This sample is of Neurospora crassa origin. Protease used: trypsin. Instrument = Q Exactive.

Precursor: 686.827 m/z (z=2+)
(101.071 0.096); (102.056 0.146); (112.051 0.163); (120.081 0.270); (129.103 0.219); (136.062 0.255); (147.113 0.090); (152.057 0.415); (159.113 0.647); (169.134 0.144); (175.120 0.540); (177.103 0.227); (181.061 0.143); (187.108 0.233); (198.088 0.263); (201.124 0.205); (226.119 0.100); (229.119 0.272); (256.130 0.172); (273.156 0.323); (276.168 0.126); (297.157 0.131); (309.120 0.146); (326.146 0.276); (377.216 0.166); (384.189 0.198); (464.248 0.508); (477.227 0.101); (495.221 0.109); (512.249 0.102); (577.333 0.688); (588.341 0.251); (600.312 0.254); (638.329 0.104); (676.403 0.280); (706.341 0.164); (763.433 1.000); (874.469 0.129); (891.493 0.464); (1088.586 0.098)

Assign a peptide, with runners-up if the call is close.
SVS[Phospho]QQSVLSTTR - 0.98

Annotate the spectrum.
y1 = 175.120; y2 = 276.168; y3 = 377.216; y4 = 464.248; y5 = 577.333; y6 = 676.403; y7 = 763.433; y8 = 891.493; b2 = 187.108; y8-NH3 = 874.469; b3-H3PO4 = 256.130; b4-H3PO4 = 384.189; b5-H3PO4 = 512.249; a2 = 159.113; internal LS = 201.124; Imm-Q = 101.071

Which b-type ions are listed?
b2.

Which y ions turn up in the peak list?
y1, y2, y3, y4, y5, y6, y7 and y8.